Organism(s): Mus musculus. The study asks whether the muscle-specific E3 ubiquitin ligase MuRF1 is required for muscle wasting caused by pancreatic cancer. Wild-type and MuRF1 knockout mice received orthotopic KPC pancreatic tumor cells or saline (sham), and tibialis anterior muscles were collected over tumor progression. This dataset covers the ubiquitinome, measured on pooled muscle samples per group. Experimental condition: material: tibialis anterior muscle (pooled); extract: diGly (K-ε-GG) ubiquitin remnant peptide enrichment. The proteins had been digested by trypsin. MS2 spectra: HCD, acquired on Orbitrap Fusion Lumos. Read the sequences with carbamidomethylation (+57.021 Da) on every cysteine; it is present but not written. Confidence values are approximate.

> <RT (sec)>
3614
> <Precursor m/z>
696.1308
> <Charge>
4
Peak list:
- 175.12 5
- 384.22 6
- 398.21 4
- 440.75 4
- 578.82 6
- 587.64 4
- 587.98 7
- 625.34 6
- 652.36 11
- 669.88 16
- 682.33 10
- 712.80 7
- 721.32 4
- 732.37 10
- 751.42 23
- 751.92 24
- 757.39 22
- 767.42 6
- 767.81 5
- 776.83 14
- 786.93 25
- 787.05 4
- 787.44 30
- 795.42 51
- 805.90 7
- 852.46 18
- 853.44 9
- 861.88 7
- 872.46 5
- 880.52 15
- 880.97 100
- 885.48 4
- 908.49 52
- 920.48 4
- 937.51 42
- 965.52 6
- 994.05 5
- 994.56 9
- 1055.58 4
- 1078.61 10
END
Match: FGRYSALIIGMAYGAKRYSYLKPR (good)
Molecular formula: C130H201N35O31S
Precursor error: -0.3 ppm
Matched intensity: 75%
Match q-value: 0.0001
From protein: ATP synthase F(0) complex subunit e, mitochondrial (Atp5me, Q06185)
Species: Mus musculus
Measured neutral mass: 2780.494 Da
Residues the ladder does not order: F1-A6, G14-P23
Ion assignments:
880.97 y15 2+
908.49 b8
795.42 b7
937.51 y16 2+
787.44 y13 2+ iso1
786.93 y13 2+
751.92 y12 2+ iso1
751.42 y12 2+
852.46 y14 2+
669.88 y11 2+
682.33 b6
1078.61 b10
994.56 y17 2+ iso1
587.98 y15 3+ iso1
767.42 a7
625.34 y16 3+
994.05 y17 2+
872.46 y15-NH3 2+
175.12 y1
587.64 y15 3+
398.21 b7 2+